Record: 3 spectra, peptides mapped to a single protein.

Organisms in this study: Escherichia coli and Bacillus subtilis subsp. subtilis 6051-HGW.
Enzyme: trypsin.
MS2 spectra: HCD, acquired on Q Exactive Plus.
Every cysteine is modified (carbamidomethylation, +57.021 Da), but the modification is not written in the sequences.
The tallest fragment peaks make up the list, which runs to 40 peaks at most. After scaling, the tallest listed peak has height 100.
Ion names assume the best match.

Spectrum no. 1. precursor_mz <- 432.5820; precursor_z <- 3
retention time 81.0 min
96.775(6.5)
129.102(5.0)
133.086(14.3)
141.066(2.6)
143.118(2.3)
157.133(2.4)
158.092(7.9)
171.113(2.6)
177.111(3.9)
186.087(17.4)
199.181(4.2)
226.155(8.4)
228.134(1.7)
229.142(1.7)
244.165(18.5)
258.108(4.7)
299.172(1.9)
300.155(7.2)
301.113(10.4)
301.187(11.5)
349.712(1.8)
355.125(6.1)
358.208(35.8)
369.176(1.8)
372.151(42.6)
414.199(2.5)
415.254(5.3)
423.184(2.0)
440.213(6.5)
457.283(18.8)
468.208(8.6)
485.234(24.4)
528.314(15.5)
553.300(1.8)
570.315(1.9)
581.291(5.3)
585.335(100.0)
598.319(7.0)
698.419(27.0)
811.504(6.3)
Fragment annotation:
y2 +PK	244.165
y3 +G	301.187
y4 +G	358.208
y5++ +V	229.142
y6 +A	528.314
y7 +G	585.335
y8 +L	698.419
y8++	349.712
y9 +L	811.504
b2 +NA	186.087
b3 +D	301.113
b4 +A	372.151
b5 +I	485.234
b6 +L	598.319
y1-H2O	129.102
y2-H2O	226.155
b4-NH3	355.125
b5-NH3	468.208
b6-NH3	581.291
a2	158.092
internal-LG-CO	143.118
internal-LG	171.113
internal-GAV	228.134
internal-ADA	258.108
internal-DAI	300.155
Interpretation: NADAILLGAVGGPK - 0.99

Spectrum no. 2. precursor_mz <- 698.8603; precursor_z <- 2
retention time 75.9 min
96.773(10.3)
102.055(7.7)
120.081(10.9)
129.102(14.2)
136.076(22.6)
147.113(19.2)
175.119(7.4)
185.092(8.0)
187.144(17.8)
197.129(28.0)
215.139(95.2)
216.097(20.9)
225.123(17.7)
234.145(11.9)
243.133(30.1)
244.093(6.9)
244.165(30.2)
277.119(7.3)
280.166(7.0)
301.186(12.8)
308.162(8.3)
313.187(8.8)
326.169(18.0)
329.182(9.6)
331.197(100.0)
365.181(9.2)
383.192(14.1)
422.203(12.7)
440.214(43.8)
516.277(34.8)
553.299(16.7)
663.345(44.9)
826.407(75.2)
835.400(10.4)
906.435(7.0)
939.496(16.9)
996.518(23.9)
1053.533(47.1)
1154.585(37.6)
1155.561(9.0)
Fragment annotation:
y1 +K	147.113
y2 +S	234.145
y3 +P	331.197
y5 +GQ	516.277
y6 +F	663.345
y7 +Y	826.407
y8 +L	939.496
y9 +G	996.518
y10 +G	1053.533
y11 +T	1154.585
b2 +EL	243.133
y1-H2O	129.102
y3-H2O	313.187
b2-H2O	225.123
b3-H2O	326.169
b4-H2O	383.192
b5-H2O	440.214
b6-H2O	553.299
a1	102.055
a2	215.139
internal-PS	185.092
internal-TGG	216.097
internal-LTGG	329.182
immonium F	120.081
immonium Y	136.076
Interpretation: ELTGGLYFGQPSK - 0.99

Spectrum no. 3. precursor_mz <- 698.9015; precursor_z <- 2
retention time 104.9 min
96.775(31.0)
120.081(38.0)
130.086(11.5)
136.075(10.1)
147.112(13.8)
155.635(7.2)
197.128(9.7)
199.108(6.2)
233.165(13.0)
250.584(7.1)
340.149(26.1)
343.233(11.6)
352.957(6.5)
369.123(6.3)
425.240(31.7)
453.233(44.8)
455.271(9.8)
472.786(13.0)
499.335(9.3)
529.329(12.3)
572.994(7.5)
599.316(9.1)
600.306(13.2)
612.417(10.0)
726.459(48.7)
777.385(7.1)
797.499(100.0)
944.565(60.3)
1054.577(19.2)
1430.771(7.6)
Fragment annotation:
y1 +K	147.112
y3 +PV	343.233
y4 +R	499.335
y5 +L	612.417
y6 +N	726.459
y7 +A	797.499
y8 +F	944.565
y8++	472.786
y9++ +L	529.329
b3 +(-17.03)-QLD	340.149
b4 +L	453.233
b5 +F	600.306
y1-NH3	130.086
a2	197.128
a4	425.240
internal-ANLR	455.271
immonium F	120.081
Interpretation: (-17.03)-QLDLFANLRPVK - 0.99

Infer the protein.
3-isopropylmalate dehydrogenase (leuB, P05645, Bacillus subtilis).

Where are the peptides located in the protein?
NADAILLGAVGGPK (65-78), QLDLFANLRPVK (98-109), ELTGGLYFGQPSK (135-147).

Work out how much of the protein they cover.
11% (39 of 365 residues).